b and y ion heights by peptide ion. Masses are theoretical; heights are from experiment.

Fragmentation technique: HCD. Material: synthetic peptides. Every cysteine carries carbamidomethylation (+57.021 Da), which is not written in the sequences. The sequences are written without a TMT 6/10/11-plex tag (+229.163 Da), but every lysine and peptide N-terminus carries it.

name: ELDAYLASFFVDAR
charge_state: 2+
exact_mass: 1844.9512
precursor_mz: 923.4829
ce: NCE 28
masses: [175.119, 246.156, 359.213, 361.183, 472.297, 587.324, 607.320, 658.361, 754.388, 821.424, 841.420, 912.457, 934.508, 1005.545, 1025.542, 1092.578, 1188.605, 1259.642, 1374.669, 1487.753, 1600.810]
heights: [17, 100, 28, 6, 20, 89, 4, 15, 4, 24, 10, 17, 24, 13, 10, 6, 8, 36, 8, 7, 13]
ion: ["y1", "y2", "b1", "y3", "b2", "b3", "y5", "b4", "y6", "b5", "y7", "y8", "b6", "b7", "y9", "b8", "y10", "y11", "y12", "y13", "b12"]

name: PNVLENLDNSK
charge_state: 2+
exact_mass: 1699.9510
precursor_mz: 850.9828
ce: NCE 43
masses: [327.223, 376.276, 441.266, 463.308, 540.334, 577.351, 653.418, 692.378, 782.461, 805.462, 896.504, 919.505, 1009.588, 1048.547, 1124.615, 1161.631]
heights: [3, 37, 100, 28, 60, 44, 26, 13, 21, 6, 12, 6, 2, 5, 5, 2]
ion: ["b1", "y1", "b2", "y2", "b3", "y3", "b4", "y4", "b5", "y5", "b6", "y6", "b7", "y7", "b8", "y8"]

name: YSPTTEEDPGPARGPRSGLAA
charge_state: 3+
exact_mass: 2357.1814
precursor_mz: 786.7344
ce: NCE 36
masses: [161.092, 393.234, 480.266, 555.312, 603.839, 678.366, 728.405, 908.456, 1037.499, 1152.526, 1206.670]
heights: [1, 6, 8, 1, 100, 2, 3, 1, 1, 11, 1]
ion: ["y2", "b1", "b2", "y12++", "y13++", "b4", "y8", "b6", "b7", "b8", "y13"]

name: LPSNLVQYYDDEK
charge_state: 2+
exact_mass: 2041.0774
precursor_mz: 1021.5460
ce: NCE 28
masses: [343.254, 376.276, 440.307, 505.318, 527.339, 620.345, 641.382, 735.372, 754.466, 850.422, 853.534, 898.436, 981.593, 1061.499, 1144.656, 1189.557, 1288.626, 1307.720, 1401.710, 1422.747, 1515.753, 1537.774, 1602.785, 1666.816, 1699.838]
heights: [100, 16, 2, 45, 3, 27, 6, 9, 12, 34, 17, 13, 13, 14, 6, 14, 9, 3, 3, 9, 2, 10, 1, 1, 24]
ion: ["b1", "y1", "b2", "y2", "b3", "y3", "b4", "y4", "b5", "y12++", "b6", "y5", "b7", "y6", "b8", "y7", "y8", "b9", "y9", "b10", "y10", "b11", "y11", "b12", "y12"]

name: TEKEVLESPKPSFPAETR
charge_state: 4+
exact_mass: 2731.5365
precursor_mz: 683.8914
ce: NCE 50
masses: [175.119, 276.167, 331.218, 405.209, 409.263, 460.260, 473.784, 476.246, 523.318, 573.299, 579.860, 610.371, 644.382, 671.733, 679.885, 687.898, 720.367, 723.401, 736.424, 807.400, 817.518, 844.464, 904.452, 946.561, 1045.629, 1158.714, 1201.670, 1261.710, 1287.756, 1358.763, 1374.788, 1445.795]
heights: [76, 100, 18, 6, 9, 27, 70, 4, 34, 33, 20, 6, 23, 1, 2, 8, 10, 1, 1, 10, 7, 3, 56, 18, 11, 5, 6, 2, 6, 3, 2, 2]
ion: ["y1", "y2", "b1", "y3", "b3++", "b2", "b4++", "y4", "b5++", "y5", "b6++", "b10+++", "b7++", "b12+++", "y10++", "b8++", "y6", "y11++", "b9++", "y7", "b3", "y13++", "y8", "b4", "b5", "b6", "y17++", "y9", "b7", "y10", "b8", "y11"]